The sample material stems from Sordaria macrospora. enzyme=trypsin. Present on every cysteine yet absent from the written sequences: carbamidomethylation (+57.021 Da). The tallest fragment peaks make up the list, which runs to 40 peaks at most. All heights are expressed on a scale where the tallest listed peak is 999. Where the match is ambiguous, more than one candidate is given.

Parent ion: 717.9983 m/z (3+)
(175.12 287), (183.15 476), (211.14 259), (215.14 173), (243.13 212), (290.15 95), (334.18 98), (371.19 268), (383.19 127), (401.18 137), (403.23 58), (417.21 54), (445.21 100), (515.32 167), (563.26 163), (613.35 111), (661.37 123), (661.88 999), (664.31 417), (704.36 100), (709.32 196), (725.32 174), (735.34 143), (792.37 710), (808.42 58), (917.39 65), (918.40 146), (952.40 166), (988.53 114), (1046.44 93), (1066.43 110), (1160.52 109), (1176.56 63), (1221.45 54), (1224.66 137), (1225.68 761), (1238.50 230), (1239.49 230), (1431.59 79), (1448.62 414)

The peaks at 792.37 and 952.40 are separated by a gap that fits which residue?
Measured gap 160.03 versus residue mass 160.03: a match to cysteine (C) with carbamidomethylation.

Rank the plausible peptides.
LEQIGYPLGDNCGATCIDR (0.99)

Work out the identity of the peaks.
792.37 -> y7, 183.15 -> int. PL-CO, 664.31 -> y5, 1448.62 -> y13, 175.12 -> y1, 371.19 -> b3, 211.14 -> int. PL, 1238.50 -> y11, 243.13 -> b2, 215.14 -> a2, 952.40 -> y8, 563.26 -> y4, 735.34 -> y6, 383.19 -> int. PLGD, 1066.43 -> y9, 704.36 -> b6, 334.18 -> int. IGY, 290.15 -> y2, 1431.59 -> y13-NH3, 403.23 -> y3, 1221.45 -> y11-NH3

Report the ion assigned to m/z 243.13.
The ion at m/z 243.13 is b2, corresponding to the first 2 residues (LE), charge 1+.

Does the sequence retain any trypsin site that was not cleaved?
The peptide contains none.